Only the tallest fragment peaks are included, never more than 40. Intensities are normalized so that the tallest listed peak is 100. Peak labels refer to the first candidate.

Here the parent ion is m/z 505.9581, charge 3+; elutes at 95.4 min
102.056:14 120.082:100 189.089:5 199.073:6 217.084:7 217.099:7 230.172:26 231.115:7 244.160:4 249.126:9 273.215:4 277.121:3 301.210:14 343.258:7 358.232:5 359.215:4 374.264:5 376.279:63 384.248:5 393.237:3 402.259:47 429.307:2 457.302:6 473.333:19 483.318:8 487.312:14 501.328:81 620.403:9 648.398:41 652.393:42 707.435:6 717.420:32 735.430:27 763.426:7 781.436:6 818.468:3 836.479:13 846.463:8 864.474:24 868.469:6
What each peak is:
ion	m/z
y1 +K(tmt)	376.279
y3 +FE	652.393
y4 +E	781.436
y5 +S	868.469
b1 +(tmt)-A	301.210
b2 +T	402.259
b3 +V	501.328
b4 +F	648.398
b5 +S	735.430
b6 +E	864.474
y2-H2O	487.312
y2-H2O 2+	244.160
y4-H2O	763.426
b2-H2O	384.248
b3-H2O	483.318
b5-H2O	717.420
b6-H2O	846.463
a1	273.215
a2	374.264
a3	473.333
a4	620.403
a5	707.435
a6	836.479
internal SE-CO	189.089
internal SE-H2O	199.073
internal SE	217.084
internal EF-CO	249.126
internal EF	277.121
Imm-E	102.056
Imm-F	120.082
tag ion	230.172
Rank 1: (tmt)-ATVFSEFEK(tmt) (very strong)
Theoretical neutral mass: 1514.8386 Da
Precursor mass error: +9.1 ppm
Share of listed intensity explained: 94%
Protein: Inner-membrane translocator (Dhaf_4552, B8FWQ5)
Location: 117-125
Measured neutral mass: 1514.852 Da
Stretches of unproven order: F7-E8

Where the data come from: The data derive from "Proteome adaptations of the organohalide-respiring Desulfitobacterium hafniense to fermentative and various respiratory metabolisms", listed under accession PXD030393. The sample was taken from Desulfitobacterium hafniense DCB-2. Conditions of this sample: strain: DCB-2; material: cells; extract: OFF-Gel peptide fraction; fraction: 02. The sample was digested using trypsin. The peptide ions were fragmented by HCD; the mass spectrometer was Orbitrap Fusion Lumos.